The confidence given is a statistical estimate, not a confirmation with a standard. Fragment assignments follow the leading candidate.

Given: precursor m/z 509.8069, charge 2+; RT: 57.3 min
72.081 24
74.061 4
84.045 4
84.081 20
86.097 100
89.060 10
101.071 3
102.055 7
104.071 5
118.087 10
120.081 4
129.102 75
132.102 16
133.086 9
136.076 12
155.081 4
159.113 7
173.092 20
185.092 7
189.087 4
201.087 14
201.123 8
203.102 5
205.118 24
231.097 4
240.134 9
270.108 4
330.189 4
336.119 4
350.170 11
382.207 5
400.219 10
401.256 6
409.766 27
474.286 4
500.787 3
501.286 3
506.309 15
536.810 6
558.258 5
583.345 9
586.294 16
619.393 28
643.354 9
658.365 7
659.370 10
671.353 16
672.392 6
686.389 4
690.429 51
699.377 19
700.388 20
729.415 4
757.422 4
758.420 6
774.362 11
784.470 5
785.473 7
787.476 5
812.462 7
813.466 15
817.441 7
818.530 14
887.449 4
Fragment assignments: imm E-18 84.045, imm K-17 84.081, imm L/I 86.097, imm E 102.055, imm F 120.081, y1 132.102, a2 173.092, b2 201.087, b4-18 382.207, b4 400.219, y7-17^2 401.256, y7^2 409.766, y8^2 474.286, y4 506.309, y5 619.393, y6 690.429, y7 818.530
Top hit: AEKALFRAL
Match confidence: secure
Modified residues: none
Chemical formula: C47H79N13O12
Mass error: +2.1 ppm
Matched intensity: 43%
Backbone bonds with an ion: 6 of 8
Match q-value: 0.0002
Residues whose order the peaks leave open: F6-A8

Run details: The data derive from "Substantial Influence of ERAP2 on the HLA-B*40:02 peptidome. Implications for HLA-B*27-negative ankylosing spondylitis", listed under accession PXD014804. Biological source: Homo sapiens. Recorded for this sample: strain: HMy2.C1R transfected with HLA-B*40:02; material: B lymphoblastoid cells; extract: HLA class I-bound peptides (W6/32 immunoaffinity, acid elution). No enzymatic digestion preceded the measurement of these peptides. Measured on Q Exactive (HCD).